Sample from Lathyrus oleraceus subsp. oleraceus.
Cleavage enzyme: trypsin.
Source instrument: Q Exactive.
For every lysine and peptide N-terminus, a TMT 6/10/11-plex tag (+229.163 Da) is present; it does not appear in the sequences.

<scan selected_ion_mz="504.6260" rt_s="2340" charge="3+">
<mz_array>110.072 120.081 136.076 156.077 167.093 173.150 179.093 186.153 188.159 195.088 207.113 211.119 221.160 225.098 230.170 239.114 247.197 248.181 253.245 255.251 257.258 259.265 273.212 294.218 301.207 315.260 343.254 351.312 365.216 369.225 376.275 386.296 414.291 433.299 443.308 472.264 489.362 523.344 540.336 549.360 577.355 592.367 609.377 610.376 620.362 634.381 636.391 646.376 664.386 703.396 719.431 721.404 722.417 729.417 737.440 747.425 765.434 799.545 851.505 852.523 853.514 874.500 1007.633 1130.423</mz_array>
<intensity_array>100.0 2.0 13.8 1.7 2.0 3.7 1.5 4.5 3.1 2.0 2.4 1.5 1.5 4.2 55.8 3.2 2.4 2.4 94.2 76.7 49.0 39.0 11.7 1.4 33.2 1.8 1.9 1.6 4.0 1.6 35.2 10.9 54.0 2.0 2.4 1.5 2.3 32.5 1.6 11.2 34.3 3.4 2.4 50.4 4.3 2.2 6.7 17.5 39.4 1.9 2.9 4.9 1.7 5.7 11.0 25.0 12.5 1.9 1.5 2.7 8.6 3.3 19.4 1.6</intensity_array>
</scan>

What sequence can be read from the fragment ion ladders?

Precursor m/z = 504.6260, charge = 3+, neutral mass = 1510.856 Da.

y series, read from the C-terminus, starting from water plus a proton (19.018):
y1 376.275: +357.257 = K(+229.16)
y2 523.344: +147.069 = F
y3 610.376: +87.032 = S
Mass difference, last y ion to MH+: 901.49 = a gap that this step does not resolve

b series, N-terminal residue first, counted from a proton (1.007):
b1 301.207: +300.200 = A with the terminal +229.16
b2 414.291: +113.084 = L/I
b3 577.355: +163.064 = Y
b4 664.386: +87.031 = S
b5 765.434: +101.048 = T

From b 765.434, y 610.376 and the neutral mass: 137.06 = H

The peptide that matches is ALYSTHSFK, with a calculated mass of 1510.855 Da. The ladders do not distinguish L from I.

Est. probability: 99%
Annotated peaks: imm(H) 110.072, imm(F) 120.081, imm(Y) 136.076, int(TH-CO) 211.119, int(HS) 225.098, tag ion 230.170, int(TH) 239.114, a1+ 273.212, b1+ 301.207, y4-H2O++ 365.216, y1+ 376.275, a2+ 386.296, b2+ 414.291, y2+ 523.344, a3+ 549.360, b3+ 577.355, y3-H2O+ 592.367, y3+ 610.376, a4+ 636.391, b4-H2O+ 646.376, b4+ 664.386, y4-H2O+ 729.417, a5+ 737.440, b5+ 765.434